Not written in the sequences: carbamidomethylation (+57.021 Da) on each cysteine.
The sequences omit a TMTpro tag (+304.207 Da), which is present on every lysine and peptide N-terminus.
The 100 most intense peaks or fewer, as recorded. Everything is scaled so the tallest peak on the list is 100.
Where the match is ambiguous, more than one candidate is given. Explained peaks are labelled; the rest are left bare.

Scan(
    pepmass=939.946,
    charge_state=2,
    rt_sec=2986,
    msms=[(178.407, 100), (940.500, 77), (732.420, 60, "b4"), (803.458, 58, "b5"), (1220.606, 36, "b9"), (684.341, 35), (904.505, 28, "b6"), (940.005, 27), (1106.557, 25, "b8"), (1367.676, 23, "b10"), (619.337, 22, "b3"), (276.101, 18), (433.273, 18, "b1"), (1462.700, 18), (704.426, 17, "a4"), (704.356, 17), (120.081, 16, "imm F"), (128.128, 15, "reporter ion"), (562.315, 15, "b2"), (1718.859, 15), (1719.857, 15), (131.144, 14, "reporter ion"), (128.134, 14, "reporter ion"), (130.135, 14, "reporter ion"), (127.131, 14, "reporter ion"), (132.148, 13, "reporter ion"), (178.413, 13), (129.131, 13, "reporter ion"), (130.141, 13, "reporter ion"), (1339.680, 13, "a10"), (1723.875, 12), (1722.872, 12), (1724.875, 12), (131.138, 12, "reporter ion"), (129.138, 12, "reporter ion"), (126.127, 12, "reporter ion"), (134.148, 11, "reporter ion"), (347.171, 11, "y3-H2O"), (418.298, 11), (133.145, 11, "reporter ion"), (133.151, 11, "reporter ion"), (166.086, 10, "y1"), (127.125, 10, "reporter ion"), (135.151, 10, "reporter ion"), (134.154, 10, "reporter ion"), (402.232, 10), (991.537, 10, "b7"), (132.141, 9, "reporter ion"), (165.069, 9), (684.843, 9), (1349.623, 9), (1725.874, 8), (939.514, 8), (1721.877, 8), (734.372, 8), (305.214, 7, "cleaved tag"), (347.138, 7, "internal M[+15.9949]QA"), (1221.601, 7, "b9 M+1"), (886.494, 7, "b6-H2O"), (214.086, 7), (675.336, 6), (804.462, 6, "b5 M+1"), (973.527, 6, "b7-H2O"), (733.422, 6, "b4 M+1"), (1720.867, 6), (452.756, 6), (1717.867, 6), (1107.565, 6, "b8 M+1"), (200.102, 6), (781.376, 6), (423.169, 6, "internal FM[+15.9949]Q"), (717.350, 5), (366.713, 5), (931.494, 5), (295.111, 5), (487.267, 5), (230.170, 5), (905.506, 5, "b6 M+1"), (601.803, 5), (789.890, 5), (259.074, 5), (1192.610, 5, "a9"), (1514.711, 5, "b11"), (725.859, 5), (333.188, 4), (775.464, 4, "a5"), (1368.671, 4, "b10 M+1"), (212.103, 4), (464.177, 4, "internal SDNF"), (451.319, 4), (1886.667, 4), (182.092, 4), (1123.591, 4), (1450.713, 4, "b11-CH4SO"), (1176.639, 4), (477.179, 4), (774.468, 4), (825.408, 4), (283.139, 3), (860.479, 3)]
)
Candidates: {"QEGIATSDNFM[+15.9949]QAF": 0.99}
Monoisotopic mass: 1877.8790 Da
Matched intensity: 53%
From protein: Eukaryotic translation initiation factor 4 gamma 2 (EIF4G2, P78344)
Residues: 609-622
Observed mass: 1877.877 Da
Residues the ladder does not order: Q12-A13

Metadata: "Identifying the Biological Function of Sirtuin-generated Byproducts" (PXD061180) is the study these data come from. In terms of species, the sample is from Homo sapiens. Sample details: strain: HCT116; material: cell lysate; extract: soluble fraction after 48-58 °C heat gradient; multiplexed treatments: water control, O-acetyl-ADP-ribose, ADP-ribose, nicotinamide, NAD, AMP (1 mM each). Proteins were digested with trypsin. Measured on Orbitrap Fusion Lumos (HCD).